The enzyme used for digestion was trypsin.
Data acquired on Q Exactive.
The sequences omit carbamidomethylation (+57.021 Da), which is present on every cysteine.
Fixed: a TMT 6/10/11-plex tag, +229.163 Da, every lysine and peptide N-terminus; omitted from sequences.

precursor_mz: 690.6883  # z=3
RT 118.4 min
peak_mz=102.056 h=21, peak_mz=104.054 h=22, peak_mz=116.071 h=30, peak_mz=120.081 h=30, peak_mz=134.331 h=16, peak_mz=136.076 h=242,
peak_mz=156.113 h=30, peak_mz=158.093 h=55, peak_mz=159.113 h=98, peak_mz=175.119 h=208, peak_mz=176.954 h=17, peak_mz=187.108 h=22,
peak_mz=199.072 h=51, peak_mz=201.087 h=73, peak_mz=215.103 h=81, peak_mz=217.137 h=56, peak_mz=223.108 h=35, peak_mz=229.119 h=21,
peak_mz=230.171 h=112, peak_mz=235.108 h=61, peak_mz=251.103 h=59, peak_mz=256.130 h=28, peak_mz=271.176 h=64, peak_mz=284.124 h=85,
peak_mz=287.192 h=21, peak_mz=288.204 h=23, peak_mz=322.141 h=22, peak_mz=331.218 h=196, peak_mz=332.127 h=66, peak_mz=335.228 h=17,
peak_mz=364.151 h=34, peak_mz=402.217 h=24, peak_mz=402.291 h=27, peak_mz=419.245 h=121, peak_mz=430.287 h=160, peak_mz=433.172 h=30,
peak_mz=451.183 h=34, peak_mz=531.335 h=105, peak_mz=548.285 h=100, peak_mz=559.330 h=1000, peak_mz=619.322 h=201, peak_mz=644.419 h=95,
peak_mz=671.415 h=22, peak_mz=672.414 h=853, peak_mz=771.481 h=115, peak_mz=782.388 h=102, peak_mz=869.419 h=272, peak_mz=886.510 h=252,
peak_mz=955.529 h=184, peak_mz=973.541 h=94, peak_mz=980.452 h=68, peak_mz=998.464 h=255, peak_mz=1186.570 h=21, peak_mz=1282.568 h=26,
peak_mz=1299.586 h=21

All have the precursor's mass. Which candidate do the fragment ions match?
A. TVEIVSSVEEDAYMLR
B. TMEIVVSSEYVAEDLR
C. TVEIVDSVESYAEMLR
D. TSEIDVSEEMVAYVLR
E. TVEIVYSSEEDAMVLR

Select C (TVEIVDSVESYAEMLR). How many b and y ions does each candidate match? 9 for A, 3 for B, 16 for C, 3 for D and 8 for E.

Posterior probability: 0.99
Peak assignments:
102.056	imm(E)
104.054	imm(M)
136.076	imm(Y)
158.093	y1-NH3
159.113	internal-SV-CO
175.119	y1
187.108	internal-SV
201.087	internal-AE
215.103	internal-VD
223.108	internal-SY-CO
229.119	internal-VE
230.171	whole tag
235.108	internal-YA
251.103	internal-SY
271.176	y2-NH3
288.204	y2
322.141	internal-SYA
331.218	b1
332.127	internal-AEM
364.151	internal-YAE
402.217	y3-NH3
402.291	a2
419.245	y3
430.287	b2
451.183	internal-ESYA
531.335	a3
548.285	y4
559.330	b3
619.322	y5
644.419	a4
672.414	b4
771.481	b5
782.388	y6
869.419	y7
886.510	b6
955.529	b7-H2O
973.541	b7
980.452	y8-H2O
998.464	y8
1282.568	y11-NH3
1299.586	y11